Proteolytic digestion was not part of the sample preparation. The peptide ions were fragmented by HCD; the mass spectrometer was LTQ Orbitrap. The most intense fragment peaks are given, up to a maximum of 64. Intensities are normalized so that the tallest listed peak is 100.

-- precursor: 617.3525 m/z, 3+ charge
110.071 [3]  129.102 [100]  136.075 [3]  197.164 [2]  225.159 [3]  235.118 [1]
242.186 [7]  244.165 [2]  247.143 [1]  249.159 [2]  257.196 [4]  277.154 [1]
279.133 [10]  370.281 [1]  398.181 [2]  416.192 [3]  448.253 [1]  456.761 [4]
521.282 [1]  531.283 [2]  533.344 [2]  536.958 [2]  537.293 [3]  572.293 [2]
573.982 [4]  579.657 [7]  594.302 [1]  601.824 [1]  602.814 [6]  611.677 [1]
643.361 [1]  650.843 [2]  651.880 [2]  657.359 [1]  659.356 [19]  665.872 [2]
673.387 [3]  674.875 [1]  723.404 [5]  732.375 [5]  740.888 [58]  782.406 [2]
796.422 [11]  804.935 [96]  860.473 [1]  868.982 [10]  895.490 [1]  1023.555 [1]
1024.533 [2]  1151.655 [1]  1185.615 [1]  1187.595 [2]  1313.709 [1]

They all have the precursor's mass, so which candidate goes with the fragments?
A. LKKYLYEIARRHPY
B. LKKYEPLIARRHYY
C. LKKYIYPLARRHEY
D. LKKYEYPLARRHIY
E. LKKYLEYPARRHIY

A, LKKYLYEIARRHPY. Matched fragment ions of the b and y series: 13 for A, 7 for B, 9 for C, 7 for D and 9 for E.

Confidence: 0.99
What each peak is:
110.071: imm(H)
136.075: imm(Y)
225.159: b2-NH3
235.118: int HP
242.186: b2
249.159: int YL-CO
257.196: int KK
277.154: int YL
279.133: y2
370.281: b3
398.181: y3-H2O
416.192: y3
456.761: y7 2+
521.282: y8 2+
533.344: b4
536.958: y12 3+
537.293: y12 3+ iso1
572.293: y4
579.657: y13 3+
594.302: y9-NH3 2+
602.814: y9 2+
611.677: precursor-NH3 3+
650.843: y10-NH3 2+
659.356: y10 2+
732.375: y11-NH3 2+
740.888: y11 2+
782.406: y6-NH3
796.422: y12-NH3 2+
804.935: y12 2+
860.473: y13-NH3 2+
868.982: y13 2+
895.490: y7-NH3
1023.555: y8-H2O
1024.533: y8-NH3
1187.595: y9-NH3